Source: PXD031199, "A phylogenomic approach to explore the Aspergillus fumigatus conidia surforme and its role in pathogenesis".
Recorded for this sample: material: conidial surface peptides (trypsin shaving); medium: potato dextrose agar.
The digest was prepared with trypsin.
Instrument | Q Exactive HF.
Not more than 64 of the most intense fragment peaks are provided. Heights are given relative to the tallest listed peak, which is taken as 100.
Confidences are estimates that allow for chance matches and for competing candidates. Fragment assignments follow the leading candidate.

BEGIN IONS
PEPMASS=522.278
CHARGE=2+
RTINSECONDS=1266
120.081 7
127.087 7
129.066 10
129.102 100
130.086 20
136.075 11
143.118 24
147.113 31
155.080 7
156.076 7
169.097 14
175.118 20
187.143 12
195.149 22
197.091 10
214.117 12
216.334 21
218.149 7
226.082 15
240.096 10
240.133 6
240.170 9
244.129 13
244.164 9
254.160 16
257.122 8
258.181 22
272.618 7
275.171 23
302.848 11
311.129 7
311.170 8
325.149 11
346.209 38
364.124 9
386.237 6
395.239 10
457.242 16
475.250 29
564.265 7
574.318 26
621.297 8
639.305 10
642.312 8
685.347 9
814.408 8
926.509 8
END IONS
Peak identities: 147.113 y1 +K | 218.149 y2 +A | 275.171 y3 +G | 346.209 y4 +A | 475.250 y5 +E | 574.318 y6 +V | 214.117 b2 +VN | 129.102 y1-H2O | 130.086 y1-NH3 | 457.242 y5-H2O | 685.347 y7-NH3 | 197.091 b2-NH3 | 325.149 b3-NH3
Possible sequences:
1) VNQQVEAGAK (99%)
Modified residues: none
Molecular formula: C43H74N14O16
Monoisotopic mass: 1042.5407 Da
Share of listed intensity explained: 47%
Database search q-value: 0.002
Measured neutral mass: 1042.541 Da